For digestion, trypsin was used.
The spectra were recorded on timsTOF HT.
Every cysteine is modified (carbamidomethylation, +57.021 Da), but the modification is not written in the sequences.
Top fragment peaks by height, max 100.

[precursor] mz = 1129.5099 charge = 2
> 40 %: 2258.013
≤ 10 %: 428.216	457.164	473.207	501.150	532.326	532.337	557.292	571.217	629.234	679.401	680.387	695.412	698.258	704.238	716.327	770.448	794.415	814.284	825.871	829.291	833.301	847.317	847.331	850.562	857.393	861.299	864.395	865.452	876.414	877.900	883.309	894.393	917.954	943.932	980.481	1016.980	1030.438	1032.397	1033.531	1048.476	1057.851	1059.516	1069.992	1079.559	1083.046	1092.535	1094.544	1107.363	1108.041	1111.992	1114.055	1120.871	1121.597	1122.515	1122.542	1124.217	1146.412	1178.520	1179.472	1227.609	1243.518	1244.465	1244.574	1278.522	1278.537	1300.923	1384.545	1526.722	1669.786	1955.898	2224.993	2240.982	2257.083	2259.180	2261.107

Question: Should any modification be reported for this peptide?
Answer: No, there is none to report.

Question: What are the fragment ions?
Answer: {"532.33": "y4", "679.40": "y5 +F", "794.42": "y6 +D", "865.45": "y7 +A", "980.48": "y8 +D", "1079.56": "y9 +V", "1526.72": "y13", "1955.90": "y18", "847.32": "b9", "1032.40": "b11 +AN", "1179.47": "b12 +F", "1278.54": "b13 +V", "1069.99": "y20-H2O++", "457.16": "b5-NH3", "571.22": "b6-NH3", "829.29": "b9-H2O", "2258.01": "parent"}

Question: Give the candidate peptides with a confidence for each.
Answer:
* TSNGNNGSDANFVDADFPLFR, probability 0.99

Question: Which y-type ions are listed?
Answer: y4, y5, y6, y7, y8, y9, y13 and y18.